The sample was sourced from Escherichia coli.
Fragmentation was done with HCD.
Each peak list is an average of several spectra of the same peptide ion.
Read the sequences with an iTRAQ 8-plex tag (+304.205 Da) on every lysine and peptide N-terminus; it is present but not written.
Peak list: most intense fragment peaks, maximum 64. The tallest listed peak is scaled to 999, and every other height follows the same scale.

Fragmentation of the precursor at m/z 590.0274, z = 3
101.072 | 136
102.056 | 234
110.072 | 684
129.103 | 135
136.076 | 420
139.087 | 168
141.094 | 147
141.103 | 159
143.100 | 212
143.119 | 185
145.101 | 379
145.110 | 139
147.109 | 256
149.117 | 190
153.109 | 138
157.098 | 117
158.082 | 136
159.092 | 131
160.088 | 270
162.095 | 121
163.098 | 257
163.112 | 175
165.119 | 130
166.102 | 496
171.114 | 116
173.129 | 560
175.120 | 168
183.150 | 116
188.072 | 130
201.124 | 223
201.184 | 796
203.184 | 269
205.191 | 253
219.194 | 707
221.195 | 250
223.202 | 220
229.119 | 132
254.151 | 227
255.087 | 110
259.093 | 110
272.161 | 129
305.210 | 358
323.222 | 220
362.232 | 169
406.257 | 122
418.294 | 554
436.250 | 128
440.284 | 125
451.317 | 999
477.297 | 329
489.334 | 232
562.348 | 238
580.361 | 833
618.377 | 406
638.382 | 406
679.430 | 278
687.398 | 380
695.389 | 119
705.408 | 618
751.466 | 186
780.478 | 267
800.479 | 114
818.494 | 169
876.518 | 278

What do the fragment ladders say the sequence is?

Precursor (3+) at m/z 590.0274: neutral mass 1767.060 Da.

The y series goes from the C-terminus, and its starting value is water plus a proton (19.018):
y1 451.317: +432.299 = K(+304.21)
y2 580.361: +129.044 = E
y3 679.430: +99.069 = V
y4 780.478: +101.048 = T
Last y ion to whole peptide (MH+): 987.59 = a gap (residues unknown)

The b series is read from the N-terminus and starts from a proton (1.007):
b1 418.294: +417.287 = L/I with the terminal +304.21
b2 489.334: +71.040 = A
b3 618.377: +129.043 = E
b4 705.408: +87.031 = S
b5 818.494: +113.086 = L/I

The complement of y 780.478 lies 170.10 from b 818.494: a gap, perhaps A + V, or G + L/I

Together the steps give LAESL[170.10 Da]TVEK, with each open stretch written as its mass. L = Leu or Ile.

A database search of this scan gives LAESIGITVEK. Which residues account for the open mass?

GI accounts for the 170.10 gap (calc. 170.106).
Calculated mass 1767.060 Da; observed 1767.060 Da.

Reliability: almost certain
Peak labels: 102.06 is imm. E, 254.15 is int. GIT-H2O, 272.16 is int. GIT, 305.21 is intact tag, 418.29 is b1, 451.32 is y1, 489.33 is b2, 562.35 is y2-H2O, 580.36 is y2, 618.38 is b3, 679.43 is y3, 687.40 is b4-H2O, 705.41 is b4, 780.48 is y4, 800.48 is b5-H2O, 818.49 is b5